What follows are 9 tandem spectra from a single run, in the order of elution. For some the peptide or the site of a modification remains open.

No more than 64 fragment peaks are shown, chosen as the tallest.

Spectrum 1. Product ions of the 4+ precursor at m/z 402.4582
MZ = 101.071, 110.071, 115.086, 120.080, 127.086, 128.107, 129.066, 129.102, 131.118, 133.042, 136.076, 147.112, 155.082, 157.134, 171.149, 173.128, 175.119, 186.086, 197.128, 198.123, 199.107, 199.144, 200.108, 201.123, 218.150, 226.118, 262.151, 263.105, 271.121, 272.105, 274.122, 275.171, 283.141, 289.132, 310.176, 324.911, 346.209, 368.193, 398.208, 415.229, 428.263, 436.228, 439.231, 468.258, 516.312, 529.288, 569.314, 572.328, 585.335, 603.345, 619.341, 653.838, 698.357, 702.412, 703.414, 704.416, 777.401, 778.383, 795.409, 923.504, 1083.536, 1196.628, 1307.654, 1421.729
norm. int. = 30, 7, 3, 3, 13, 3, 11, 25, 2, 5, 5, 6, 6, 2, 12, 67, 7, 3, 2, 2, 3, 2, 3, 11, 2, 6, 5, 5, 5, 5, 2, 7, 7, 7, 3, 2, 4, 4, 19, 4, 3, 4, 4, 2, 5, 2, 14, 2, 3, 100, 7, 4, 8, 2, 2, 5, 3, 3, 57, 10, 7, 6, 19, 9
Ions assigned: y1 +R = 175.12, y2 +S = 262.15, y3²⁺ +H = 200.11, y5 +GL = 569.31, y6 +E = 698.36, y7 +P = 795.41, y7²⁺ = 398.21, y8 +K = 923.50, y9 +C[Carbamidomethyl] = 1083.54, y10 +L = 1196.63, y12 +PQ = 1421.73, b2 +GA = 129.07, b3 +G = 186.09, b4 +P = 283.14, y7-H2O = 777.40, y7-NH3 = 778.38, y11-NH3 = 1307.65, y11-H2O²⁺ = 653.84, a2 = 101.07, int AGP = 226.12, immonium H = 110.07, immonium C(cam) = 133.04
Candidate: GAGPQLC[Carbamidomethyl]KPEGLHSR - 99%
Cleavages seen: 12 of 14 | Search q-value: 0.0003

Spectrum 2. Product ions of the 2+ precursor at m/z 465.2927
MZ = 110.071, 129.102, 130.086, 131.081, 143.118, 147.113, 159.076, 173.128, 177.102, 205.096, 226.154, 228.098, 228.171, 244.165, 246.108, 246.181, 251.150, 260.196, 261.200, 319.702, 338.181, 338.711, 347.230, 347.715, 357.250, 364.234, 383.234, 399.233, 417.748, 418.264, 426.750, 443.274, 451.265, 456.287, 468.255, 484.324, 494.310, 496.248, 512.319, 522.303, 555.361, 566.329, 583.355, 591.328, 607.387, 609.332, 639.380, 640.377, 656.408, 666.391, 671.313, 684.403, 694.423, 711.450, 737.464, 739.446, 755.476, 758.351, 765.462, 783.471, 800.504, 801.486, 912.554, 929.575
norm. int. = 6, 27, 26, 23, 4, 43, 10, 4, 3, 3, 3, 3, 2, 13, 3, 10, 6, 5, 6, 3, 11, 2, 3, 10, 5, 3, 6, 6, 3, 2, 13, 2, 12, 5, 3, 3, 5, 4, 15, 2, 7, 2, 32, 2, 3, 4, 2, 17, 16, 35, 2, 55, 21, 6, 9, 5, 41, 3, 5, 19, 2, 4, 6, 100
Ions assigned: y1 +K = 147.11, y2 +V = 246.18, y3 +T = 347.23, y4 +A = 418.26, b3 +REL = 399.23, b4 +L = 512.32, b5 +A = 583.36, b6 +T = 684.40, b7 +V = 783.47, y1-H2O = 129.10, y1-NH3 = 130.09, y2-H2O = 228.17, b4-H2O = 494.31, b5-NH3 = 566.33, b6-H2O = 666.39, b7-H2O = 765.46, b7-H2O²⁺ = 383.23, a4 = 484.32, a5 = 555.36, a6 = 656.41, a7 = 755.48, precursor-H2O²⁺ = 456.29, precursor = 929.58
Candidate: RELLATVK - 99%
Cleavages seen: 5 of 7 | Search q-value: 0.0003

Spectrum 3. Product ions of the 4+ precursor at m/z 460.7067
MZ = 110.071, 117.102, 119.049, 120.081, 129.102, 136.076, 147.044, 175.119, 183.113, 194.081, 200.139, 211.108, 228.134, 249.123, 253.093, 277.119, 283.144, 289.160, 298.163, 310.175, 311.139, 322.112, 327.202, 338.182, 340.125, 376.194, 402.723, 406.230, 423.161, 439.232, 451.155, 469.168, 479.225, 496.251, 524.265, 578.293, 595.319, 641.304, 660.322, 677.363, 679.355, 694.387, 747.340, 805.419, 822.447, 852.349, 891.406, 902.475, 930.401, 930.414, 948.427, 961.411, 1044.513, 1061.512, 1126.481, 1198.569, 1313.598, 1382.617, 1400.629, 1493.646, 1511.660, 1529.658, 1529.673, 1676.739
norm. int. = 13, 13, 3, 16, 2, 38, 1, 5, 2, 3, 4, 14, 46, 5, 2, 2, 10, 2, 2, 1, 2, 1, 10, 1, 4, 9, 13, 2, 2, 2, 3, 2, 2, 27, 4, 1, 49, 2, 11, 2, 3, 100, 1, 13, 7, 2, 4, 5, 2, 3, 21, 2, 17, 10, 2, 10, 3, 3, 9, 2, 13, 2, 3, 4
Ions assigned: y1 +R = 175.12, y2 +N = 289.16, y3 +S = 376.19, y5 +HF = 660.32, y8 +SGS = 891.41, y9 +G = 948.43, y10 +L = 1061.51, y11 +H = 1198.57, y12 +D = 1313.60, y13 +S = 1400.63, y14 +E = 1529.67, y15 +F = 1676.74, b2 +YF = 311.14, y9-H2O = 930.41, y13-H2O = 1382.62, y14-H2O = 1511.66, a2 = 283.14, int SDH-H2O = 322.11, int SDH = 340.13, int ESDH = 469.17, immonium H = 110.07, immonium F = 120.08, immonium Y = 136.08
Candidate: YFESDHLGSGSHFSNR - 99%
Cleavages seen: 12 of 15 | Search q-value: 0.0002

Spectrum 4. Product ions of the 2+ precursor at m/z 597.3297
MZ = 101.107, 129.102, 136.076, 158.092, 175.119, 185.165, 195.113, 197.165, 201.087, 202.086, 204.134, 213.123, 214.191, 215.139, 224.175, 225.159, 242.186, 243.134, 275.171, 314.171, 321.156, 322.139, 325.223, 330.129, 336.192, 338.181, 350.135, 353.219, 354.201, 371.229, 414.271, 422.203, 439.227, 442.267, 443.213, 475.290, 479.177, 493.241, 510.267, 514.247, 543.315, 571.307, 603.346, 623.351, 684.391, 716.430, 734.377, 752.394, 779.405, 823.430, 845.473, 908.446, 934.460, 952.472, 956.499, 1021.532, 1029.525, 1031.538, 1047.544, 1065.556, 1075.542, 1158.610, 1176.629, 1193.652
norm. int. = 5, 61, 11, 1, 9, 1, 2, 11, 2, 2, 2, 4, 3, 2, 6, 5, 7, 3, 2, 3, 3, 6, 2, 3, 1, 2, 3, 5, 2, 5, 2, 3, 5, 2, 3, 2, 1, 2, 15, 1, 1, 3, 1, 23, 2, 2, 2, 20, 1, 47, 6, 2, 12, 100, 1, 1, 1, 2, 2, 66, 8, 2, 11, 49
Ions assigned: y1 +R = 175.12, y2 +Y = 338.18, y6 = 752.39, b2 +AE = 201.09, b3 +L = 314.17, b4 +K = 442.27, b5 +T = 543.32, y1-NH3 = 158.09, y2-NH3 = 321.16, y6-H2O = 734.38, a4 = 414.27, precursor = 1193.65, immonium K = 101.11, immonium Y = 136.08
Candidate: AELKTIAEYR - 85%
Cleavages seen: 6 of 9 | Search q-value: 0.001

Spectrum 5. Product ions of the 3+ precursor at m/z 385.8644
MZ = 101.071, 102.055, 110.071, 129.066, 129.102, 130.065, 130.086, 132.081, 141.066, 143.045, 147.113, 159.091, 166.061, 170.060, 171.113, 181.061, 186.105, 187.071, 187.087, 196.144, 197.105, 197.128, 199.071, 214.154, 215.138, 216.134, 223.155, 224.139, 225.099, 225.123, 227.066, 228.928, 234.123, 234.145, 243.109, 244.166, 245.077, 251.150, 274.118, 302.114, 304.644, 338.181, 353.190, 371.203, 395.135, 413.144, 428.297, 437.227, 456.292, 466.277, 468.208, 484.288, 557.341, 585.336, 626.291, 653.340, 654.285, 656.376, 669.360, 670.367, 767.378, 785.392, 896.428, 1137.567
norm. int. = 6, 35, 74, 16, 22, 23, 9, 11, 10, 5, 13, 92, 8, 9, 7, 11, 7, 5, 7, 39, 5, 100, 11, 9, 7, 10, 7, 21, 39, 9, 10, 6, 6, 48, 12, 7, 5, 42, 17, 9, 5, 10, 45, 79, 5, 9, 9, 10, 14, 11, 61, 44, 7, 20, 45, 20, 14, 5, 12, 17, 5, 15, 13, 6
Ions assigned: y1 +K = 147.11, y2 +S = 234.15, y3 +H = 371.20, y3²⁺ = 186.11, y4 +L = 484.29, y5 +W = 670.37, y1-H2O = 129.10, y1-NH3 = 130.09, y2-H2O = 216.13, y3-H2O = 353.19, y4-H2O = 466.28, y5-NH3 = 653.34, y7-H2O = 896.43, b2-H2O = 224.14, b2-NH3 = 225.12, b4-H2O = 468.21, b5-H2O = 654.29, b6-H2O = 767.38, a1 = 101.07, a2 = 214.15, int HS-CO = 197.11, int LH-CO = 223.16, int HS = 225.10, int ED-H2O = 227.07, int ED = 245.08, int LH = 251.15, int DW-CO = 274.12, int DW = 302.11, int LHS = 338.18, int WLH = 437.23, immonium E = 102.06, immonium H = 110.07, immonium W = 159.09
Candidate: QLEDWLHSK - 99%
Cleavages seen: 5 of 8 | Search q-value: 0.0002

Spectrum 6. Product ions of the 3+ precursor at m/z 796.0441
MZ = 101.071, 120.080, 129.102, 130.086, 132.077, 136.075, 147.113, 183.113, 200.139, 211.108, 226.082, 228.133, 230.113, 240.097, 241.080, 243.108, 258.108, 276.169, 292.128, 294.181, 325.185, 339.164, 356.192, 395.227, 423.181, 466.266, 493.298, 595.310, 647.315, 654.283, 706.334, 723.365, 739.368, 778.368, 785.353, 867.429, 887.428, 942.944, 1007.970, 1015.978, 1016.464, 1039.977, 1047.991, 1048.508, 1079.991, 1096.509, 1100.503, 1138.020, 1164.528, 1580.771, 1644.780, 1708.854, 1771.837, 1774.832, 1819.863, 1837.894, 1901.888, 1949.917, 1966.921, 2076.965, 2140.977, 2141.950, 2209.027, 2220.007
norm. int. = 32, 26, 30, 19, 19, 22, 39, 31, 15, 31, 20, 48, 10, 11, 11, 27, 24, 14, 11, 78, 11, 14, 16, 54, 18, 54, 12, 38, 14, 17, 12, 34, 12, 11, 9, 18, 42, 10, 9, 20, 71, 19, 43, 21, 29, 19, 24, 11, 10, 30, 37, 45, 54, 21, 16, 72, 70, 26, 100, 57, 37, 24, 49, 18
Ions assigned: y1 +K = 147.11, y2 +F = 294.18, y3 +T = 395.23, y4 +A = 466.27, y5 +E = 595.31, y6 +Q = 723.37, y13 = 1644.78, y15 +EQ = 1901.89, y16²⁺ +E = 1015.98, y17²⁺ +Q = 1079.99, b2 +IN = 228.13, b3 +Q = 356.19, y1-H2O = 129.10, y1-NH3 = 130.09, y2-H2O = 276.17, y6-NH3 = 706.33, y9-CH4SO = 1100.50, y14-CH4SO = 1708.85, y15-CH4SO = 1837.89, y15-NH3²⁺ = 942.94, y16-CH4SO = 1966.92, y17-H2O = 2140.98, y17-NH3 = 2141.95, y17-CH4SO²⁺ = 1047.99, y18-CH4SO = 2209.03, b2-NH3 = 211.11, b3-NH3 = 339.16, a2 = 200.14, int PVQ = 325.19, immonium Q = 101.07, immonium F = 120.08, immonium Y = 136.08
Candidate: INQEEQRPVQM[Oxidation]MYQEATFK - 60% or INQEEQRPVQMM[Oxidation]YQEATFK - 35%

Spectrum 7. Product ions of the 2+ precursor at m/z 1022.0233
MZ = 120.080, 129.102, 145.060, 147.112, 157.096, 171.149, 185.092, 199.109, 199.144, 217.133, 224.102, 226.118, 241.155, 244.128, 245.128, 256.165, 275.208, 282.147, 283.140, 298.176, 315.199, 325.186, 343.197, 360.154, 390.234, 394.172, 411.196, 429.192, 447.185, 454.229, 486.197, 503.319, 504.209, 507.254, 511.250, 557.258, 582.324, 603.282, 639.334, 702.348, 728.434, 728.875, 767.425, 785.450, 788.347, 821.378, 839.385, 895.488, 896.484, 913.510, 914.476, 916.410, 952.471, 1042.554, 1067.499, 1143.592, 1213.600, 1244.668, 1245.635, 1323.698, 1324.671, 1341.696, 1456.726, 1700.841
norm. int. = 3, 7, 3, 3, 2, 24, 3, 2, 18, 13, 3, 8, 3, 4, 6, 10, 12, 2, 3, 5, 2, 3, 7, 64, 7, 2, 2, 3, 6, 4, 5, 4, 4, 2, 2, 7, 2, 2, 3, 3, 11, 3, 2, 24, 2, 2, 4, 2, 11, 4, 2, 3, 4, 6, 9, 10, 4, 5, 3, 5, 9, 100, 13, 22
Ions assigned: y1 +K = 147.11, y2 +K = 275.21, y3 +D = 390.23, y4 +I = 503.32, y6 +PQ = 728.43, y7 +G = 785.45, y8 +Q = 913.51, y9 +E = 1042.55, y10 +T = 1143.59, y12 +PT = 1341.70, y13 +D = 1456.73, y13²⁺ = 728.88, y15 +PF = 1700.84, b2 +VV = 199.14, b3 +G = 256.17, b4 +S = 343.20, b7 +PFD = 702.35, y1-H2O = 129.10, y8-H2O = 895.49, y8-NH3 = 896.48, y12-H2O = 1323.70, y12-NH3 = 1324.67, b4-H2O = 325.19, a2 = 171.15, int GS = 145.06, int VG = 157.10, int SP = 185.09, int PT = 199.11, int PF-CO = 217.13, int PQ = 226.12, int DK = 244.13, int PF = 245.13, int QGP = 283.14, int PFD = 360.15, int QGPQ = 411.20, int SPFD = 447.19, int PQID = 454.23, int PTTEQ = 557.26, int PQIDK = 582.32, immonium F = 120.08
Candidate: VVGSPFDPTTEQGPQIDKK - 99%
Cleavages seen: 14 of 18 | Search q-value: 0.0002

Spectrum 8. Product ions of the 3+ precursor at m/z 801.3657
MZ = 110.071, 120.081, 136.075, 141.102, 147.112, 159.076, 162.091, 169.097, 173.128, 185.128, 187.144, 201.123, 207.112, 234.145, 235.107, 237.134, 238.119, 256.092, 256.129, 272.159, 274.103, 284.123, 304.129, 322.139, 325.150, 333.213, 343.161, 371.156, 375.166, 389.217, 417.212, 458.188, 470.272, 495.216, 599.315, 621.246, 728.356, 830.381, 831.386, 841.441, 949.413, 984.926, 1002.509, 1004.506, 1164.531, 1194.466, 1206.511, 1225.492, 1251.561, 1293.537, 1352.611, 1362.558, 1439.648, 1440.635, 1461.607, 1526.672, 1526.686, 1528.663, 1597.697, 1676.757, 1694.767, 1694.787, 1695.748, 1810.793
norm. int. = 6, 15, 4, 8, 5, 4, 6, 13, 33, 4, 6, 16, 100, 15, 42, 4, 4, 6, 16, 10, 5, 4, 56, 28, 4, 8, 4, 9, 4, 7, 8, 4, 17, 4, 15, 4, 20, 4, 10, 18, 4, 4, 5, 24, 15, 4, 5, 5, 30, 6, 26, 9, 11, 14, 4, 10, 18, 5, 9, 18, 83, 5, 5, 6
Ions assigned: y1 +K = 147.11, y2 +S = 234.15, y3 +V = 333.21, y4 +H = 470.27, y5 +E = 599.32, y6 +E = 728.36, y7 +L = 841.44, y8 +Y = 1004.51, y9 +C[Carbamidomethyl] = 1164.53, y10 +S = 1251.56, y11 +T = 1352.61, y12 +S = 1439.65, y13 +S = 1526.69, y15 +PA = 1694.77, b2 +SF = 235.11, b3 +S = 322.14, y15-H2O = 1676.76, b3-H2O = 304.13, b4-H2O = 417.21, a2 = 207.11, int PA-CO = 141.10, int AS = 159.08, int PA = 169.10, int SI-CO = 173.13, int IA = 185.13, int SI = 201.12, int HV = 237.13, int PAS-H2O = 238.12, int ASD-H2O = 256.09, int PAS = 256.13, int SIA = 272.16, int ASD = 274.10, int DPA = 284.12, int PASS = 343.16, int ASDP = 371.16, int EEHV = 495.22, immonium H = 110.07, immonium F = 120.08, immonium Y = 136.08
Candidate: SFSIASDPASSTSC[Carbamidomethyl]YLEEHVSK - 99%
Cleavages seen: 16 of 21 | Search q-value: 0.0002

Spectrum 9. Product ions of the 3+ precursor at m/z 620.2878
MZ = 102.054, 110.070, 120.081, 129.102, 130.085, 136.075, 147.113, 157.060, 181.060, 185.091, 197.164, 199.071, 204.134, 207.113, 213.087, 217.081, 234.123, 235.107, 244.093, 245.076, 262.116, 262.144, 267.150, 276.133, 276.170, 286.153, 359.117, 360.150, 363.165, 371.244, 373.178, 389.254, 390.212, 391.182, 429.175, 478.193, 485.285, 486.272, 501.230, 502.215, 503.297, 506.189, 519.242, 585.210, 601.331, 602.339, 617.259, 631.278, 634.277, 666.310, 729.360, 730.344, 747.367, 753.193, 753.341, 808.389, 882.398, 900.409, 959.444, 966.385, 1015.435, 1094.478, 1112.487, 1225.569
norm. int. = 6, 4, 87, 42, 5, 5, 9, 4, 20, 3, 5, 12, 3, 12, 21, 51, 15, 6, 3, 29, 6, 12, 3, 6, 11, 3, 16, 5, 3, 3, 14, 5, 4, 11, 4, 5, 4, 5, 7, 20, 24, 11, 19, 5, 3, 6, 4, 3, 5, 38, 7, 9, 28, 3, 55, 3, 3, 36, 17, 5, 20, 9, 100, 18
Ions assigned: y1 +K = 147.11, y3 +ED = 391.18, y4 +Q = 519.24, y5 +F = 666.31, y6 +S = 753.34, y7 +F = 900.41, y8 +D = 1015.44, y9 +P = 1112.49, y10 +L = 1225.57, b2 +DE = 245.08, b3 +N = 359.12, b4 +F = 506.19, b5 +K = 634.28, b6 +L = 747.37, b8 +PD = 959.44, y1-H2O = 129.10, y1-NH3 = 130.09, y4-H2O = 501.23, y4-NH3 = 502.22, y7-H2O = 882.40, y9-H2O = 1094.48, b5-NH3 = 617.26, b6-H2O = 729.36, b6-NH3 = 730.34, a2 = 217.08, a4 = 478.19, int PD-CO = 185.09, int FS-CO = 207.11, int PD = 213.09, int NF-CO = 234.12, int FS = 235.11, int EN = 244.09, int NF = 262.12, int FQ = 276.13, int FK = 276.17, int SFQ = 363.17, int FKL = 389.25, int NFK = 390.21, int NFKL = 503.30, immonium E = 102.05, immonium F = 120.08
Candidate: DENFKLPDFSFQEDK - 99%
Cleavages seen: 12 of 14 | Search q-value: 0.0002

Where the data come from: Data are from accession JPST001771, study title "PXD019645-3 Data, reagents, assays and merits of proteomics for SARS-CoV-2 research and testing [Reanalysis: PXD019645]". The sample: material: cells. Enzyme: trypsin. Run on Orbitrap Fusion Lumos.